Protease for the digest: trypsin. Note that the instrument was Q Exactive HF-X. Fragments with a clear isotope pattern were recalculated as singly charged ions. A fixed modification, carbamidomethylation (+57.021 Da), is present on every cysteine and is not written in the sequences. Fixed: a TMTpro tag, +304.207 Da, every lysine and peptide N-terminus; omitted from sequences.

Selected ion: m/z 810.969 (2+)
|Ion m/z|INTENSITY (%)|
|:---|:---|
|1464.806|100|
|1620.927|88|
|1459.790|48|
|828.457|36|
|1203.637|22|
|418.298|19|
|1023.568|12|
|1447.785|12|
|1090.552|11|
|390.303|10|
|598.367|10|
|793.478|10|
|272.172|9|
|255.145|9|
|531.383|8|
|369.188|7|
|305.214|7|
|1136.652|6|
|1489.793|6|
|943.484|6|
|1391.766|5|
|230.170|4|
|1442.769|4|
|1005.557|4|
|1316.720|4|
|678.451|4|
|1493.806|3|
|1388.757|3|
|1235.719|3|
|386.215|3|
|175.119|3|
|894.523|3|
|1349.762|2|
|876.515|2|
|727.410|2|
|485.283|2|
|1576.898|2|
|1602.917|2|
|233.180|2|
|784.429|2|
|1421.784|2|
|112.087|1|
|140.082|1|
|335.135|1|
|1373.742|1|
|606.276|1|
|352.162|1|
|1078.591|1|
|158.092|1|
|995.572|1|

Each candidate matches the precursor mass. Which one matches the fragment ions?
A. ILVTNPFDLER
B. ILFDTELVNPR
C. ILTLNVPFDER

B fits best. Counting the matched b and y ions gives 5 for A, 19 for B and 5 for C.

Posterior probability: 0.99
Fragment assignments: y1 175.119 | y2 272.172 | y3 386.215 | y4 485.283 | y5 598.367 | y6 727.410 | y7 828.457 | y8 943.484 | y9 1090.552 | y10 1203.637 | b1 418.298 | b2 531.383 | b3 678.451 | b4 793.478 | b5 894.523 | b6 1023.568 | b7 1136.652 | b8 1235.719 | b9 1349.762 | y1-NH3 158.092 | y2-NH3 255.145 | y3-NH3 369.188 | b5-H2O 876.515 | b6-H2O 1005.557 | a1 390.303 | a6 995.572 | precursor 1620.927 | immonium R-NH3 112.087 | intact tag 305.214